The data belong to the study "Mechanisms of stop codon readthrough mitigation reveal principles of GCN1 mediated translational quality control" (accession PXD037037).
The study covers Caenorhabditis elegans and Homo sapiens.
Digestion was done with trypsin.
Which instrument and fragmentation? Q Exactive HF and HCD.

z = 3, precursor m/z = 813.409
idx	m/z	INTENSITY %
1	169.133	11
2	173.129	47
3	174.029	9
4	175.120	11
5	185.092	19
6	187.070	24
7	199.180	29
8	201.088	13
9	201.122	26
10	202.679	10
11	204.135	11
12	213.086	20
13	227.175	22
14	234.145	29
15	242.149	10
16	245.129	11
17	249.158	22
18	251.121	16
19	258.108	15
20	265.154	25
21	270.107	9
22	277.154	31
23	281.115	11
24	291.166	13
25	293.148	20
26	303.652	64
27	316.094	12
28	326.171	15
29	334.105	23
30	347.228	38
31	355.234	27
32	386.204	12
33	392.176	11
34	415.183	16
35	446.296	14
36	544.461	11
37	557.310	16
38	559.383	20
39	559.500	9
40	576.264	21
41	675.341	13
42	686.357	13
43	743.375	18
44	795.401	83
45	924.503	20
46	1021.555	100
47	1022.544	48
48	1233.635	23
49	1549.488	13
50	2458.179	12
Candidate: ILQMAEGIDIGEM[Oxidation]PSYDLVLSK
Reliability: near certain
Lower-ranked matches: none close
Monoisotopic mass: 2437.2121 Da; Intensity explained: 41%; Bonds covered: 11 of 21; Protein: NF-kappa-B-repressing factor (NKRF, O15226); Residues: 4-25; Protein's organism: Homo sapiens; Precursor neutral mass: 2437.205 Da; Order taken from the database: M4-A5, I8-M13, S15-D17, S21-K22
Labelled peaks: a2 at 199.18, b2 at 227.18, y2 at 234.15, internal AEG at 258.11, internal GEM[Oxidation]-18 at 316.09, internal GEM[Oxidation] at 334.11, y3 at 347.23, b3 at 355.23, internal EGID at 415.18, y4 at 446.30, b5 at 557.31, y5 at 559.38, internal PSYDL at 576.26, b6 at 686.36, b7 at 743.38, y8 at 924.50, y9 at 1021.56, y11-64 at 1233.64